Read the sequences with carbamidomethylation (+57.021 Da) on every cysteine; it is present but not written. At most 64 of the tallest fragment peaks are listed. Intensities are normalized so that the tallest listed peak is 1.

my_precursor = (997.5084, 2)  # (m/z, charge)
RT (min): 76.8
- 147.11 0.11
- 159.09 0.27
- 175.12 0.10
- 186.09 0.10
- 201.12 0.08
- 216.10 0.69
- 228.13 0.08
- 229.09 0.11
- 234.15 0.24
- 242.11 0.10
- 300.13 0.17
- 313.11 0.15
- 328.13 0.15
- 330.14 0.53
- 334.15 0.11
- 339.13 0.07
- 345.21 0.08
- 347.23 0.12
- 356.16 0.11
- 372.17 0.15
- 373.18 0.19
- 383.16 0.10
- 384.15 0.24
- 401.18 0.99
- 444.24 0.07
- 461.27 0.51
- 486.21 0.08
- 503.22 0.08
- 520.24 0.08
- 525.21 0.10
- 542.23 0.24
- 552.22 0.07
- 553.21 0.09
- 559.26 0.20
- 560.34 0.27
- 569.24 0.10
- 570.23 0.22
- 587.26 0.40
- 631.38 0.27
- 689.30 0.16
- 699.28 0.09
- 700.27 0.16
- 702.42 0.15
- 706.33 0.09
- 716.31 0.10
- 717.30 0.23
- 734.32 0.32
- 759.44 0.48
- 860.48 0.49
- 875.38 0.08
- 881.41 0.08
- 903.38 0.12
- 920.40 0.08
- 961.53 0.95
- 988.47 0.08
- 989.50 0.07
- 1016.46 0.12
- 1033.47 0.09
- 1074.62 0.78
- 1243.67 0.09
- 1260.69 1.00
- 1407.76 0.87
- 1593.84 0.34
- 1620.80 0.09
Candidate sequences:
- TNNAWFWLTTGAAVNLSK, confident
Molecular formula: C92H136N24O26
Mass error: -1.8 ppm
Explained intensity: 86%
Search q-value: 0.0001
Protein's organism: Psylliodes chrysocephalus
Residues the ladder does not order: T1-N2
Peak identities:
- 147.11 0.11 <y1>
- 159.09 0.27 <immonium W>
- 175.12 0.10 <unknown>
- 186.09 0.10 <internal NA>
- 201.12 0.08 <internal LS>
- 216.10 0.69 <b2>
- 228.13 0.08 <internal NL>
- 229.09 0.11 <internal NN>
- 234.15 0.24 <y2>
- 242.11 0.10 <unknown>
- 300.13 0.17 <internal NNA>
- 313.11 0.15 <b3-NH3>
- 328.13 0.15 <unknown>
- 330.14 0.53 <b3>
- 334.15 0.11 <internal WF>
- 339.13 0.07 <unknown>
- 345.21 0.08 <unknown>
- 347.23 0.12 <y3>
- 356.16 0.11 <unknown>
- 372.17 0.15 <internal NAW>
- 373.18 0.19 <a4>
- 383.16 0.10 <b4-H2O>
- 384.15 0.24 <b4-NH3>
- 401.18 0.99 <b4>
- 444.24 0.07 <y4-NH3>
- 461.27 0.51 <y4>
- 486.21 0.08 <internal NNAW>
- 503.22 0.08 <unknown>
- 520.24 0.08 <internal WFW>
- 525.21 0.10 <unknown>
- 542.23 0.24 <unknown>
- 552.22 0.07 <unknown>
- 553.21 0.09 <unknown>
- 559.26 0.20 <a5>
- 560.34 0.27 <y5>
- 569.24 0.10 <b5-H2O>
- 570.23 0.22 <b5-NH3>
- 587.26 0.40 <b5>
- 631.38 0.27 <y6>
- 689.30 0.16 <unknown>
- 699.28 0.09 <unknown>
- 700.27 0.16 <unknown>
- 702.42 0.15 <y7>
- 706.33 0.09 <a6>
- 716.31 0.10 <b6-H2O>
- 717.30 0.23 <b6-NH3>
- 734.32 0.32 <b6>
- 759.44 0.48 <y8>
- 860.48 0.49 <y9>
- 875.38 0.08 <unknown>
- 881.41 0.08 <unknown>
- 903.38 0.12 <b7-NH3>
- 920.40 0.08 <b7>
- 961.53 0.95 <y10>
- 988.47 0.08 <unknown>
- 989.50 0.07 <unknown>
- 1016.46 0.12 <b8-NH3>
- 1033.47 0.09 <unknown>
- 1074.62 0.78 <y11>
- 1243.67 0.09 <y12-NH3>
- 1260.69 1.00 <y12>
- 1407.76 0.87 <y13>
- 1593.84 0.34 <y14>
- 1620.80 0.09 <unknown>

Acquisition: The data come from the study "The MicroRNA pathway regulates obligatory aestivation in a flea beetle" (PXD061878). Organism of origin: Psylliodes chrysocephalus. Protease used: trypsin. Instrument and fragmentation method: Q Exactive, HCD.